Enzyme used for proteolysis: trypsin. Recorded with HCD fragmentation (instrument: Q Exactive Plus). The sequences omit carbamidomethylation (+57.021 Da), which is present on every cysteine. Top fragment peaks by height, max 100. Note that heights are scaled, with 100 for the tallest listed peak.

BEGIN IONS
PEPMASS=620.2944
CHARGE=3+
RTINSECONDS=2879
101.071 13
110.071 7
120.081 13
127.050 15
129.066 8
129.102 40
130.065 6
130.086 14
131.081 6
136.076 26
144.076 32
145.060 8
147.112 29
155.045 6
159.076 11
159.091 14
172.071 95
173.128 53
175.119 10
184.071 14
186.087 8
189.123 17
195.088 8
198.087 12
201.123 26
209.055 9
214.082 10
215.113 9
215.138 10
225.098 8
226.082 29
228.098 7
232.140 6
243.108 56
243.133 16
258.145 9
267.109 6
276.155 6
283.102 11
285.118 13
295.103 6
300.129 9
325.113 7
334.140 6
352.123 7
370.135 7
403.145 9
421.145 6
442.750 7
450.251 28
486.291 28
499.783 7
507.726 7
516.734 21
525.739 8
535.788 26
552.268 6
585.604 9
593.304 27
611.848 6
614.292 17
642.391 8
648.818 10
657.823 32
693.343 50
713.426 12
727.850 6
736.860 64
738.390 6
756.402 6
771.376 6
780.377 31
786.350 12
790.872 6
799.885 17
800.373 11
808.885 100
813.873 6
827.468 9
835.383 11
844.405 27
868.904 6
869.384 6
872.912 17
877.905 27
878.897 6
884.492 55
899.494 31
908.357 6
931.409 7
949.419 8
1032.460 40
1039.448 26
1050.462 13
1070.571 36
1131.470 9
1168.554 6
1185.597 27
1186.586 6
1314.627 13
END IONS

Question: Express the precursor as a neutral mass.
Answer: First m/z − 1.00728, then × 3: 1857.861 Da.

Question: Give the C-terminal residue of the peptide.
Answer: K = lysine.

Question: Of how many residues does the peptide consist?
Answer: 18 residues long.

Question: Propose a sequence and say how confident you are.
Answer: NGAGSSAEDWGNARPLEK
Probability: 0.99

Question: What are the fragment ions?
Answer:
y1	147.112
y2	276.155
y4	486.291
y5	642.391
y6	713.426
y7	827.468
y8	884.492
y8²⁺	442.750
y9	1070.571
y9²⁺	535.788
y10	1185.597
y10²⁺	593.304
y11²⁺	657.823
y12²⁺	693.343
y13²⁺	736.860
y14²⁺	780.377
y15²⁺	808.885
y16²⁺	844.405
y17²⁺	872.912
b2	172.071
b3	243.108
b4	300.129
y1-H2O	129.102
y1-NH3	130.086
y2-H2O	258.145
y11-H2O²⁺	648.818
y13-H2O²⁺	727.850
y14-H2O²⁺	771.376
y15-H2O²⁺	799.885
y15-NH3²⁺	800.373
b2-NH3	155.045
b3-H2O	225.098
b3-NH3	226.082
b4-NH3	283.102
b5-NH3	370.135
a2	144.076
a3	215.113
prec-H2O³⁺	614.292
internal GA-CO	101.071
internal GS-H2O	127.050
internal GA	129.066
internal SA-CO	131.081
internal GS	145.060
internal SA	159.076
internal NA	186.087
internal LE-CO	215.138
internal LE	243.133
internal SAED	403.145
W immonium	159.091

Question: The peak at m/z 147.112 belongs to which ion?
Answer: Ion y1 is the peak at m/z 147.112: the last residue (K), charge 1+.

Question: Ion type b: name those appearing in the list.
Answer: b2, b3 and b4.